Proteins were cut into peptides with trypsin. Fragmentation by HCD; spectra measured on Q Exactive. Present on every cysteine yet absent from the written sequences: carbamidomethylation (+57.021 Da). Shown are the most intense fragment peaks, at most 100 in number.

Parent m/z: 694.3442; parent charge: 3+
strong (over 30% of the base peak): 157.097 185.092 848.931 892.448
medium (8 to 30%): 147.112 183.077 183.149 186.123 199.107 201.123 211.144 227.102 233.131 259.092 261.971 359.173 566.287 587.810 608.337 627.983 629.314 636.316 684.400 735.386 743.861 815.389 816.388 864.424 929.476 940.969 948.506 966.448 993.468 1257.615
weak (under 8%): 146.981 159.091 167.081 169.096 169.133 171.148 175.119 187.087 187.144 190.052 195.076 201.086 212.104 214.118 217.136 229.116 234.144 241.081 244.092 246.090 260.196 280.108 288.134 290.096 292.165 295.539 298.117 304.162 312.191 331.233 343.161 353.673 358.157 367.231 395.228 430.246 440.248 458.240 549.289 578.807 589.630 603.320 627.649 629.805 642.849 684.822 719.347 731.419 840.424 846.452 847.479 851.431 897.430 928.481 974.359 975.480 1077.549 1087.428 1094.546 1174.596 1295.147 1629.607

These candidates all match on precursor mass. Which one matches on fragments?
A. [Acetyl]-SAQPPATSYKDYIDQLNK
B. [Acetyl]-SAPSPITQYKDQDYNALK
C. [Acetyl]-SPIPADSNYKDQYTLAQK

B fits best. The counts of b and y ions that match are 3 for A, 14 for B and 2 for C.

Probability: 99%
Identified fragments:
y1: 147.112
b2-H2O: 183.077
b2: 201.086
y2: 260.196
internal PIT: 312.191
y3: 331.233
y6-NH3^2: 353.673
internal PSPI: 395.228
internal PITQ: 440.248
b10-H2O^2: 549.289
y5: 608.337
y16^3: 627.649
y10^2: 629.314
y11-NH3^2: 684.822
y12^2: 743.861
y14-NH3^2: 840.424
y14^2: 848.931
y7: 851.431
y15^2: 892.448
y16^2: 940.969
y8: 966.448
y9: 1094.546
y10: 1257.615